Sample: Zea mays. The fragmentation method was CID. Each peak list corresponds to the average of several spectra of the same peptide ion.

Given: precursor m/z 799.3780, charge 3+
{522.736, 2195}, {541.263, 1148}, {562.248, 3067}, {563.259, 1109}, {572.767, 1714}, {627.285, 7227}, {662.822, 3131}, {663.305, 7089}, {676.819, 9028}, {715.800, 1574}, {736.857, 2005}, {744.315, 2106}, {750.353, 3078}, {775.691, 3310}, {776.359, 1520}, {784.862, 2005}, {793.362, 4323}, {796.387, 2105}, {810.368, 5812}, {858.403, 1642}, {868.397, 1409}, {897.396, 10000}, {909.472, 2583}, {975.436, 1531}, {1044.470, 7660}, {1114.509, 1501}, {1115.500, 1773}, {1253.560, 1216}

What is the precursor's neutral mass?
From (m/z − 1.00728) × 3 we get 2395.112 Da.

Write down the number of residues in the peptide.
Length: 21 residues.

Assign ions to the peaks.
663.305 (y5) | 810.368 (y6 +F) | 897.396 (y7 +S) | 1044.470 (y8 +F) | 522.736 (y8++) | 715.800 (y12++) | 744.315 (y13++ +G) | 1114.509 (y19++) | 775.691 (y20+++ +P) | 796.387 (b7) | 909.472 (b8 +I) | 541.263 (b10++ +GN(+0.98)) | 1253.560 (b12 +GD) | 627.285 (b12++) | 676.819 (b13++ +V) | 750.353 (b14++ +F) | 975.436 (b18++) | 563.259 (y9-H2O++) | 784.862 (b15-H2O++) | 858.403 (b16-H2O++) | 793.362 (prec-H2O+++)

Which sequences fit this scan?
1) APDYLHVIGN(+0.98)GDVFSFTDWNK | 99%